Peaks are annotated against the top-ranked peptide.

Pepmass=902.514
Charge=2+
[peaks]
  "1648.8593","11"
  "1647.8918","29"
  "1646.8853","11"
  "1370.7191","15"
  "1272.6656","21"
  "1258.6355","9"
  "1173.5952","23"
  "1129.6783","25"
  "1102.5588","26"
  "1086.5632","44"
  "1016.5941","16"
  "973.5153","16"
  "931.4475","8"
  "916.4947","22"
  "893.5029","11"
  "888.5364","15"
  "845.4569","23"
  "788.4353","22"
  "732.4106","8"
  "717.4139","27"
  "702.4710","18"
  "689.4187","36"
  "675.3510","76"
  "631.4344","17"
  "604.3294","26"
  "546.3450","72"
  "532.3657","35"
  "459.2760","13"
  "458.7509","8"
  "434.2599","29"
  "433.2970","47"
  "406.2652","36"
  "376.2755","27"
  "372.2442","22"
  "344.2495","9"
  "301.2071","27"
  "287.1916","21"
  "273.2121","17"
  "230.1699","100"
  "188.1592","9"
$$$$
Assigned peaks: 376.2755 y1 +K[+229.1629] | 433.2970 y2 +G | 532.3657 y3 +V | 631.4344 y4 +V | 702.4710 y5 +A | 888.5364 y7 +GE | 1016.5941 y9 +GA | 1129.6783 y10 +L | 301.2071 b1 +[+229.1629]-A | 372.2442 b2 +A | 459.2760 b3 +S | 675.3510 b5 +TD | 788.4353 b6 +L | 845.4569 b7 +G | 916.4947 b8 +A | 973.5153 b9 +G | 1102.5588 b10 +E | 1173.5952 b11 +A | 1272.6656 b12 +V | 273.2121 a1 | 344.2495 a2 | 893.5029 prec-18^2 | 230.1699 tag ion
Sequence: [+229.1629]-AASTDLGAGEAVVGK[+229.1629]
Reliability: near certain
Calculated mass: 1803.0144 Da
Matched intensity: 61%
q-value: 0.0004
Taxon: Mus musculus
Observed mass: 1803.013 Da

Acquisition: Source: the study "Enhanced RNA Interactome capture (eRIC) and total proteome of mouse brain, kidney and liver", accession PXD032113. Biological source: Mus musculus. The sample: strain: C57BL/6J; genotype: wild type. Protease: trypsin. Spectrometer: Orbitrap Fusion Lumos.